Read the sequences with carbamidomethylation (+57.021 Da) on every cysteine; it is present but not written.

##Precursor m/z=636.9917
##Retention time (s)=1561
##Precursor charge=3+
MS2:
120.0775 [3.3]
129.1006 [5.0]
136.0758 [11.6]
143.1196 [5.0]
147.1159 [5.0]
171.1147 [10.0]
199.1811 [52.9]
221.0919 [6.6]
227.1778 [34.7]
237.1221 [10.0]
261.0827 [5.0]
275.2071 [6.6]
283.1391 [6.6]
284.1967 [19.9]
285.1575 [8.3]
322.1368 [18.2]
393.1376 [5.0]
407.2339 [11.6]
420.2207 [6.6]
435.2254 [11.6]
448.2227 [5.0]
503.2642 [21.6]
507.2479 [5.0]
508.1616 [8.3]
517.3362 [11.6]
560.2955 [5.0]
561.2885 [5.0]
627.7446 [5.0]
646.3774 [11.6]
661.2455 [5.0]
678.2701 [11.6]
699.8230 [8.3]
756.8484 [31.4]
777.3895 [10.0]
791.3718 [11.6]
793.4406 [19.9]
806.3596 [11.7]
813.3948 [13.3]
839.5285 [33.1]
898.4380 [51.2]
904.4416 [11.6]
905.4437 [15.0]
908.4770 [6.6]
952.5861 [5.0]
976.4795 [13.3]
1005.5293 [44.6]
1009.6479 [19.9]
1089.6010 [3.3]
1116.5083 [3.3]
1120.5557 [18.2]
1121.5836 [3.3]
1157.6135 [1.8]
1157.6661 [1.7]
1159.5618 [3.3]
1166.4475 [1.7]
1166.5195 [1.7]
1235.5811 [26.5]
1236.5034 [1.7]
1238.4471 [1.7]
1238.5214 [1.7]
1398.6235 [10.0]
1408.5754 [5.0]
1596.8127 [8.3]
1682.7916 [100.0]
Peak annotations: 275.21 is y2 +KK, 517.34 is y4 +IE, 646.38 is y5 +E, 793.44 is y6 +F, 908.48 is y7 +D, 1005.53 is y8 +P, 503.26 is y8²⁺, 1120.56 is y9 +D, 1235.58 is y10 +D, 1398.62 is y11 +Y, 699.82 is y11²⁺, 756.85 is y12²⁺ +N, 813.39 is y13²⁺ +L, 1682.79 is y14 +G, 898.44 is y15²⁺ +L, 227.18 is b2 +IL, 284.20 is b3 +G, 904.44 is b8, 1116.51 is b10 +PD, 129.10 is y1-H2O, 199.18 is a2, 143.12 is internal LG-CO, 171.11 is internal LG, 285.16 is internal GLN, 393.14 is internal NYD, 448.22 is internal GLNY, 136.08 is imm(Y)
ID: ILGLNYDDPDFEIEKK (99%)
Modified residues: none
Molecular formula: C87H133N19O29
Bond coverage: 13 of 15
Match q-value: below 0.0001
Precursor neutral mass: 1907.953 Da

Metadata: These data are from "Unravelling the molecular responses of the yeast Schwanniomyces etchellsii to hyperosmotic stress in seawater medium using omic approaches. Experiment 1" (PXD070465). Experimental condition: organism: Schwanniomyces etchellsii; strain: CECT 11406; material: yeast cells. Protease: trypsin. Instrument = TripleTOF 6600+.